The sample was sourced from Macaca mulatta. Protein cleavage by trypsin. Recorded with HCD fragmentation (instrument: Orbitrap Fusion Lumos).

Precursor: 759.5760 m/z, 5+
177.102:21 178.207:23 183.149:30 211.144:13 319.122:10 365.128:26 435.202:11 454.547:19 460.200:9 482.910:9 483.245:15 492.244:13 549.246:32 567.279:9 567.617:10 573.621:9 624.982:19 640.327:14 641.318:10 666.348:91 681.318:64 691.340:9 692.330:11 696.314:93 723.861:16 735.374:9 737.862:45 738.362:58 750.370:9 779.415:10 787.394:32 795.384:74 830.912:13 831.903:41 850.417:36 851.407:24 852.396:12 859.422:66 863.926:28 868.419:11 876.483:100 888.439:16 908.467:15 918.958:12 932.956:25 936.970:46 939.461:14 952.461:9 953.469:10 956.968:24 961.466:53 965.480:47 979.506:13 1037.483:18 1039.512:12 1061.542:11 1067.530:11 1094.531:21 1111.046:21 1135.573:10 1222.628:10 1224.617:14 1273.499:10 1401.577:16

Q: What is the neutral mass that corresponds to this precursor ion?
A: Computed: 3792.844 Da. Method: (m/z − 1.00728) × 5.

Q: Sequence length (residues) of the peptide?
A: Peptide length = 33 residues.

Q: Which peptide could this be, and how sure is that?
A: ITC[Carbamidomethyl]HKPDVSHGEIVSGFGPIYNYKDAIVFNC[Carbamidomethyl]QK
Reliability: 0.99

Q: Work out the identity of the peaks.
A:
183.149  internal-PI-CO
211.144  internal-PI
435.202  y3
454.547  b12+++
492.244  b13+++
549.246  y4
624.982  y15+++
640.327  b5
641.318  b18+++
681.318  b12++
696.314  y5
737.862  b13++
738.362  b13++ isotope
750.370  y12++
779.415  internal-PIYNYK
787.394  b14++
795.384  y6
830.912  b15++
831.903  y13++
850.417  b16-H2O++
859.422  b16++
888.439  y14++
908.467  y7
932.956  b17++
936.970  y15++
952.461  b18-H2O++
956.968  y16-NH3++
961.466  b18++
965.480  y16++
979.506  y8
1067.530  y18++
1094.531  y9
1111.046  y19++
1222.628  y10
Likely co-fragmented peptide: GFC[Carbamidomethyl]WC[Carbamidomethyl]VDKYGQPLPGYTTK (3+, m/z 759.69): b3 365.128, y6 666.348, y8 876.483, b11 1401.577